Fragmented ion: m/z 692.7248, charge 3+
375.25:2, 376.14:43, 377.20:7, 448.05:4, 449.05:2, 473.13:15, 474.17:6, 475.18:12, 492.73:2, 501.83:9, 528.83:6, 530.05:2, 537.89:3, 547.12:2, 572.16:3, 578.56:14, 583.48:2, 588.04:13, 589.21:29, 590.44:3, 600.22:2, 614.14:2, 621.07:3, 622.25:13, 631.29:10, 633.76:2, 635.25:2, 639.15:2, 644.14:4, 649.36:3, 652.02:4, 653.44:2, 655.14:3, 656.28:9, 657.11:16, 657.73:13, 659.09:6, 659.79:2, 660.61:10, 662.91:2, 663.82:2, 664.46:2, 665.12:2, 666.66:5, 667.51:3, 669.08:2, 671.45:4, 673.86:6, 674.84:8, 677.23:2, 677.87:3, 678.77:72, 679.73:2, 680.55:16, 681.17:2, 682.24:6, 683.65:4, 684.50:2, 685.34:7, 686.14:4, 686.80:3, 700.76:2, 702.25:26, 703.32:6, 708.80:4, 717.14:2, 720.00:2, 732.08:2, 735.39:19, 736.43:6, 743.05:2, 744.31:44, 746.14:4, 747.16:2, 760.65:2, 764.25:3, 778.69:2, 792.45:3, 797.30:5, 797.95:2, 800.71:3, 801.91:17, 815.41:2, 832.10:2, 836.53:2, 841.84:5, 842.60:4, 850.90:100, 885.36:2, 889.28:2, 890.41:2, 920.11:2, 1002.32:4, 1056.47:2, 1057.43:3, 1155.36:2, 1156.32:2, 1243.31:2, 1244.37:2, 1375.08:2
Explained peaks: y1 = 376.14; y2 = 475.18; y3 = 589.21; y4 = 702.25; y8²⁺ = 537.89; b4 = 644.14; b7 = 889.28; b8 = 1002.32; b8²⁺ = 501.83; b10²⁺ = 588.04; b11²⁺ = 631.29; b13²⁺ = 744.31; b14²⁺ = 801.91; b15²⁺ = 850.90; y4-NH3 = 685.34; b10-H2O²⁺ = 578.56; b11-H2O²⁺ = 622.25; b12-H2O²⁺ = 678.77; b13-H2O²⁺ = 735.39; y11-NH3²⁺ or y11-H2O²⁺ = 657.73; y1+i = 377.20; y4+i = 703.32
Hits:
  [+229.1629]-GEVETSGIGDSILNVK[+229.1629]	99%
Modifications: a TMT 6/10/11-plex tag on the N-terminus and a TMT 6/10/11-plex tag on K16
Calculated mass: 2075.1516 Da
Precursor mass error: +0.5 ppm
Intensity explained: 63%
Bonds covered: 9 of 15
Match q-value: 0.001
Protein match: Zinc finger CCCH domain-containing protein 11A (Zc3h11a, Q6NZF1)
Protein positions: 602-617
Taxon: Mus musculus

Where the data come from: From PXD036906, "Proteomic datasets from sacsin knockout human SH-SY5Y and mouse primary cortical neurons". Sample species: Mus musculus. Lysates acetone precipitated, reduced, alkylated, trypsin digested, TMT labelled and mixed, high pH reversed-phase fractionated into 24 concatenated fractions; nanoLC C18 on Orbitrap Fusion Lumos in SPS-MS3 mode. For digestion, trypsin was used. Ion dissociation was performed by CID. Fragment masses are of low resolution, good to about 0.5 m/z.